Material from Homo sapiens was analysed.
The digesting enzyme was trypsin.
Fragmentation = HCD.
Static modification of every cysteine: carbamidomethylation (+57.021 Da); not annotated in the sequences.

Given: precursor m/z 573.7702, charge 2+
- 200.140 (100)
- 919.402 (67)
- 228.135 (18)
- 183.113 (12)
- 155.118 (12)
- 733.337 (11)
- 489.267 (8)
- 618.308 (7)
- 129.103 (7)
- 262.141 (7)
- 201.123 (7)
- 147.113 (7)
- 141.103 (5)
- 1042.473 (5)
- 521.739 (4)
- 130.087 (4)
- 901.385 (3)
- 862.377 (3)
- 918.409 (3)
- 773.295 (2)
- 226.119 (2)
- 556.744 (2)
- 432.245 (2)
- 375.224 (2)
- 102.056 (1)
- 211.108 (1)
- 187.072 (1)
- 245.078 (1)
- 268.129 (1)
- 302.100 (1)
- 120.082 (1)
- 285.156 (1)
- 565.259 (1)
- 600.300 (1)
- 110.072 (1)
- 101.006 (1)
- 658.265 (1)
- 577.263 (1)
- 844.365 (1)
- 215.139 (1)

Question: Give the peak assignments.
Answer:
147.113,y1 +K
262.141,y2 +D
375.224,y3 +I
432.245,y4 +G
489.267,y5 +G
618.308,y6 +E
733.337,y7 +N(+0.98)
862.377,y8 +E
919.402,y9 +G
228.135,b2 +NI
285.156,b3 +G
658.265,b6 +EN(+0.98)E
129.103,y1-H2O
130.087,y1-NH3
600.300,y6-H2O
844.365,y8-H2O
901.385,y9-H2O
211.108,b2-NH3
268.129,b3-NH3
200.140,a2
565.259,p-NH3^2
187.072,int. GE
245.078,int. EN(+0.98)
302.100,int. GEN(+0.98)
102.056,immonium E

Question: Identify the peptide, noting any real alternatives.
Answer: NIGEN(+0.98)EGGIDK (0.99)

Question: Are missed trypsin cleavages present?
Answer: No.

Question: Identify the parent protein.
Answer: 1,4-alpha-glucan-branching enzyme (GBE1, Q04446), residues 58 to 68.